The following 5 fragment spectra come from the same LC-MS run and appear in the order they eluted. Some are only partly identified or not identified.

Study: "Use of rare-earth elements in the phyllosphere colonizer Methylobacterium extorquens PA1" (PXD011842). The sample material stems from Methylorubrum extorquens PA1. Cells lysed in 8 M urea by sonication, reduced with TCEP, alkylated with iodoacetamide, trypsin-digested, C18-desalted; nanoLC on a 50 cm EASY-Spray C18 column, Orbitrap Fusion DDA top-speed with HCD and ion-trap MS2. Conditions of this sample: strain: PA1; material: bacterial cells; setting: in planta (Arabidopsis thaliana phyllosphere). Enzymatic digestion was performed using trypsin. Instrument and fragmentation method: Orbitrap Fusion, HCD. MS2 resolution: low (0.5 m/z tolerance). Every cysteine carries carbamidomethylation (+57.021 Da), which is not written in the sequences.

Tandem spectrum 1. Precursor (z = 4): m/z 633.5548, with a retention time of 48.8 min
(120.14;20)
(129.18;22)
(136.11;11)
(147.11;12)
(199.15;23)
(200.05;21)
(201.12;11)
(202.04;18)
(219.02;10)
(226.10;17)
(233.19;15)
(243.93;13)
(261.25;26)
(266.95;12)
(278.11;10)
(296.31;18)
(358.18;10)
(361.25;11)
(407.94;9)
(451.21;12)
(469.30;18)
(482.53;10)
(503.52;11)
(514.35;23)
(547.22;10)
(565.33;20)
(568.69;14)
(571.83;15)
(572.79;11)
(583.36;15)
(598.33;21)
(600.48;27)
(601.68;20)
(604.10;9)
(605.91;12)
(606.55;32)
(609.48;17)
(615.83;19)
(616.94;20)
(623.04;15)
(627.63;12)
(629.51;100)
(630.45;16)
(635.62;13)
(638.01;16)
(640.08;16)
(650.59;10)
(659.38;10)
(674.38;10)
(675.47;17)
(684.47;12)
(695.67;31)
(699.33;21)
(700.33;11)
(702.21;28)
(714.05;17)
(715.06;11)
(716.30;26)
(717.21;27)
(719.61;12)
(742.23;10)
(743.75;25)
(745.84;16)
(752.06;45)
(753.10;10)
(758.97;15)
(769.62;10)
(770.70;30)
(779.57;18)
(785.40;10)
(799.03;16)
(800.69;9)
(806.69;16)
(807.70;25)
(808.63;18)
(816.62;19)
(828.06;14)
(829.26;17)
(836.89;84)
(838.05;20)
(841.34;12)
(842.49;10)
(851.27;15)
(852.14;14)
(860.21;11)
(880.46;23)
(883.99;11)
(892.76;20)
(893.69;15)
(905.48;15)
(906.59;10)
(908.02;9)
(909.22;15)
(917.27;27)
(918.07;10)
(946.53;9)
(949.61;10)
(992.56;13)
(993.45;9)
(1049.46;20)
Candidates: unknown

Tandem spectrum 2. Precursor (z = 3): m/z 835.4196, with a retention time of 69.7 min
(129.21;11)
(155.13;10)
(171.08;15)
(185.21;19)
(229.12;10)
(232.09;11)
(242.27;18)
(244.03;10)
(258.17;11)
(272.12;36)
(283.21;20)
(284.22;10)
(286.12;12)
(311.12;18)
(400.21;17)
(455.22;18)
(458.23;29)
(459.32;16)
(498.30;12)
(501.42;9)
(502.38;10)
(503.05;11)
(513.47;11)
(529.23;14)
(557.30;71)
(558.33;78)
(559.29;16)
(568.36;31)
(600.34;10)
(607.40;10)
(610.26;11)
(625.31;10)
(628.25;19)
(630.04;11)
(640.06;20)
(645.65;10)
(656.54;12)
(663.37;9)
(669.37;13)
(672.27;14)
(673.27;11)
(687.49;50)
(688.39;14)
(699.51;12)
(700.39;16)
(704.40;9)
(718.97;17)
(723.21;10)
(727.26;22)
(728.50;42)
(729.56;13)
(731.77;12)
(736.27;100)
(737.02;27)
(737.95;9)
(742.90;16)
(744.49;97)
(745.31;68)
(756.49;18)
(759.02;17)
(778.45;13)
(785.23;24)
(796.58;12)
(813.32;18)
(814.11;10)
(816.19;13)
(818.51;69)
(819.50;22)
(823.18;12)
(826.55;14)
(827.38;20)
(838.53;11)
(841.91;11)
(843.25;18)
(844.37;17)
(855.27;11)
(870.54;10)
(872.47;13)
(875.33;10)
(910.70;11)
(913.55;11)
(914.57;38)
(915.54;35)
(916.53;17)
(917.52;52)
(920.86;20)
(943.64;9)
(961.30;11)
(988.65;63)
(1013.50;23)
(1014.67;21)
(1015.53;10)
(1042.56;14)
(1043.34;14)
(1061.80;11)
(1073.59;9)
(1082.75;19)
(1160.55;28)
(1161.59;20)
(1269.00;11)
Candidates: {"GKVIGIDLGTTN[Deamidated]SCVAVMEGTQPR": 0.90}
Formula: C104H178N30O37S2; Calculated monoisotopic mass: 2503.2411 Da; Backbone bonds with an ion: 12 of 23; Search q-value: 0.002; Order taken from the database: G1-G5, D7-L8, T10-V15, P23-R24
Matched peaks:
  272.12 y2
  400.21 y3
  455.22 b5
  501.42 y4
  558.33 y5
  559.29 y5 M+1
  568.36 b6
  669.37 y6-H2O
  687.49 y6
  688.39 y6 M+1
  759.02 b15(2+)
  796.58 b8
  818.51 y7
  819.50 y7 M+1
  826.55 y15(2+)
  855.27 y16(2+)
  917.52 y8
  988.65 y9

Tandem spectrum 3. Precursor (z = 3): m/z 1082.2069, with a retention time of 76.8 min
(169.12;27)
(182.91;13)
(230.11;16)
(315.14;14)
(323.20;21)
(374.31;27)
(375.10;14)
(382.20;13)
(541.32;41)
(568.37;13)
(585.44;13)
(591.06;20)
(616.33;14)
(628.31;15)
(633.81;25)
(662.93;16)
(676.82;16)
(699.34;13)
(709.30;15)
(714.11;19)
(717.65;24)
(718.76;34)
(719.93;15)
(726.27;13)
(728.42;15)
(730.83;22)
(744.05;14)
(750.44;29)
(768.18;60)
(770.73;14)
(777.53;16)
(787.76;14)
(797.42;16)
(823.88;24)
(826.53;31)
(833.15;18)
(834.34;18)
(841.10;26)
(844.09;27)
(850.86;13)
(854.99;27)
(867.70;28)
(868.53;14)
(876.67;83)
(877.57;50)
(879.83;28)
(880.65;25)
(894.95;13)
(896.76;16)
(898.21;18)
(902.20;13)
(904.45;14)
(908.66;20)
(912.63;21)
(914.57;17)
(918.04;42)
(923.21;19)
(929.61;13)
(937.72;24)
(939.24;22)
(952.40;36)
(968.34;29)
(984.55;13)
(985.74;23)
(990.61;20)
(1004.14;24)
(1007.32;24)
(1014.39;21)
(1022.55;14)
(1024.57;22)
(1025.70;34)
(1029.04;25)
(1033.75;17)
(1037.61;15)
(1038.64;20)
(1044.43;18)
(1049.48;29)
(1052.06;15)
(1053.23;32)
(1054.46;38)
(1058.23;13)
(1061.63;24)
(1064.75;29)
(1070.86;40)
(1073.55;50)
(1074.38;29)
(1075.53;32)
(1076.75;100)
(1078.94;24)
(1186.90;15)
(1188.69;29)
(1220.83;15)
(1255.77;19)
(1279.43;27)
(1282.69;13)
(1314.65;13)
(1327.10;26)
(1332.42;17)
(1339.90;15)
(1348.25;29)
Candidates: no peptide assigned

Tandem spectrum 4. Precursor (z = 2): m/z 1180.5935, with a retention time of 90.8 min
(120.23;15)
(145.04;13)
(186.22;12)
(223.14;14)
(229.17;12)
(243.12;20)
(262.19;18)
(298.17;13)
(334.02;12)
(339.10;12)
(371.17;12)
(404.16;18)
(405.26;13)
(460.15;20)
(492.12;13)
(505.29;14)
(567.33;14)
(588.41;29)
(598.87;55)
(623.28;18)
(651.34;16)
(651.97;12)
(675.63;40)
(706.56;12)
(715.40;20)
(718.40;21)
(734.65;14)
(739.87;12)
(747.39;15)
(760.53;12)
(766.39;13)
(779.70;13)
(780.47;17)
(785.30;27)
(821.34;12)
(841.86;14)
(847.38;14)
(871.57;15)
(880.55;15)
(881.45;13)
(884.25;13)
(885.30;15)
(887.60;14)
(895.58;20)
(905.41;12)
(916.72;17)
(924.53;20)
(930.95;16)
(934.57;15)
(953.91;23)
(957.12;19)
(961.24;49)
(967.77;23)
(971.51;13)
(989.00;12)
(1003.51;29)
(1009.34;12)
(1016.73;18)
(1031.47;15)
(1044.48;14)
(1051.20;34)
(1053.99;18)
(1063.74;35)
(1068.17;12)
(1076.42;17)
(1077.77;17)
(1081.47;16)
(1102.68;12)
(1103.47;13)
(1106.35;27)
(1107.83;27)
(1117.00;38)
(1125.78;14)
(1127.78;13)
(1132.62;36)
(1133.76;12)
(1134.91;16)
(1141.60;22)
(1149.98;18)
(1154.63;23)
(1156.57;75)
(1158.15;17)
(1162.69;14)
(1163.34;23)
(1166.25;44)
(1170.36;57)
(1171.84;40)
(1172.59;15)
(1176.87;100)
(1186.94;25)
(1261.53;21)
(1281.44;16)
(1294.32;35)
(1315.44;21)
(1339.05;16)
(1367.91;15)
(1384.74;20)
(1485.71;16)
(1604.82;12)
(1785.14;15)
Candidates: unknown

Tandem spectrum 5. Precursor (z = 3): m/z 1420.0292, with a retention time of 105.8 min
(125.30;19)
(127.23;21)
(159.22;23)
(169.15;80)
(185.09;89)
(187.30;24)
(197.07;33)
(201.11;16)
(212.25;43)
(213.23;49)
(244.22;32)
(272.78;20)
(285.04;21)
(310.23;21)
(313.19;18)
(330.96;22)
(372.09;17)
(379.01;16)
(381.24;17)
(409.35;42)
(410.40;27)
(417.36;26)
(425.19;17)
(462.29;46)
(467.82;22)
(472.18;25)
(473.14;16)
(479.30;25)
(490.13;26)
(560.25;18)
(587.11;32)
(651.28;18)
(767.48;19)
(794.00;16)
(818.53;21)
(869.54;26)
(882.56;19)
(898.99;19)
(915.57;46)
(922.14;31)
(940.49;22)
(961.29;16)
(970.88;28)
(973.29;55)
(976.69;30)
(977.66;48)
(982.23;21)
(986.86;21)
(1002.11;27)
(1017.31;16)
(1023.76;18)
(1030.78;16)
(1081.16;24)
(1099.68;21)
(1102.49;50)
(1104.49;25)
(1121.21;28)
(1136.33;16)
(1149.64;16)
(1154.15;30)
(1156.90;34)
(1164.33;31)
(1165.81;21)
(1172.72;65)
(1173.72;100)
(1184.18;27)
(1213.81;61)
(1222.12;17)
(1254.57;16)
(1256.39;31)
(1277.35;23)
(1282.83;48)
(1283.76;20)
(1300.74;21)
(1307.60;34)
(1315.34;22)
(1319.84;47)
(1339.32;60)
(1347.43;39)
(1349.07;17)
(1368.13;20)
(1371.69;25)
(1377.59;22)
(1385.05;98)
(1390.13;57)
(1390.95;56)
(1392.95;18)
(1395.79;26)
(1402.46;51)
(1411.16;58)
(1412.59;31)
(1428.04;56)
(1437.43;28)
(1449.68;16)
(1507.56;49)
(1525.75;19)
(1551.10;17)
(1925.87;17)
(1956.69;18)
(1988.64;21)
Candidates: {"VLPVPMMNIVNGGAHADNPIDFQEFMVM[Oxidation]PVGATSLSDAVR selected as M+2": 0.20, "VLPVPMMNIVNGGAHADNPIDFQEFM[Oxidation]VMPVGATSLSDAVR selected as M+2": 0.15}
The site of the modification is ambiguous.
Matched peaks, assuming the first:
  185.09 a2
  213.23 b2
  310.23 b3
  330.96 y6(2+)
  409.35 b4
  587.11 y12(2+)
  882.56 b8
  976.69 y10
  977.66 y18(2+) or b9-H2O
  1099.68 y20-H2O(2+)
  1172.72 y12
  1213.81 y22(2+)
  1319.84 y13
  1349.07 y38(3+)
  1956.69 b37(2+)